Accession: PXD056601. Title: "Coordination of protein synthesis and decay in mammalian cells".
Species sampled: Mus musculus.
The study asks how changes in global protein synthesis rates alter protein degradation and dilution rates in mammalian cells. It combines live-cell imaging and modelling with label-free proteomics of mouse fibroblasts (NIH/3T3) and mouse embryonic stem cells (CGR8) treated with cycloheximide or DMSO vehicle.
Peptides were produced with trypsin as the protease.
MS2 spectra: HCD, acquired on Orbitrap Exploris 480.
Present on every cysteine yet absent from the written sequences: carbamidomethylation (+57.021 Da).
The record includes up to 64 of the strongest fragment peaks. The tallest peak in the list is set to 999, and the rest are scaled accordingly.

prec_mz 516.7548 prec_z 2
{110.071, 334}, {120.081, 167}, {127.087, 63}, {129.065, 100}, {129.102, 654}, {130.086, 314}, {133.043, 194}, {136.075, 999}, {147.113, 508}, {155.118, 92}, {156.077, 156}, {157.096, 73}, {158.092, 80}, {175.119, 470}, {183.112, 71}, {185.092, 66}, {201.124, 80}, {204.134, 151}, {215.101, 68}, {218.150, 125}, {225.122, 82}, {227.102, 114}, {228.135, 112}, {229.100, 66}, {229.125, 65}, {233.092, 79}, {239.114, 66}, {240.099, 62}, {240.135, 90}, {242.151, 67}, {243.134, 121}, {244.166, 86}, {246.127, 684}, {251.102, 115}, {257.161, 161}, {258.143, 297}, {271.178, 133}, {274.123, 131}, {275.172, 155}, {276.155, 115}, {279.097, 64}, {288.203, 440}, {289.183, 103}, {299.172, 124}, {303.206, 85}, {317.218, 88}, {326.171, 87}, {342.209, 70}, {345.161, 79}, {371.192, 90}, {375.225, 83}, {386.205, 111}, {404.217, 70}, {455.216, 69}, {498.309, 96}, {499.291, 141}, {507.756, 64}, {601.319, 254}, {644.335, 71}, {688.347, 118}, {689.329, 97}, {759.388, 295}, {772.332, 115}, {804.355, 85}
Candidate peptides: {"CLASPEVEK": "almost certain, 99%"}
Modifications: only the fixed ones
Elemental formula: C43H73N11O16S
Error: -0.7 ppm
Backbone bonds with an ion: 6 of 8
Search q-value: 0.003
From protein: CWF19-like protein 1 (Cwf19l1, Q8CI33)
Cleavage: one end was not made by the enzyme
Order not fixed by the main ion series: C1-L2, P5-E6
Fragment assignments:
- a2, 246.127
- y1-H2O, 129.102
- y1, 147.113
- y1-NH3, 130.086
- y2-H2O, 258.143
- y7, 759.388
- y5, 601.319
- a1, 133.043
- b2, 274.123
- y6, 688.347
- y2, 276.155
- y7-H2O²⁺, 371.192
- internal PEV, 326.171
- y3, 375.225
- b3, 345.161
- internal PEVE, 455.216
- parent-H2O²⁺, 507.756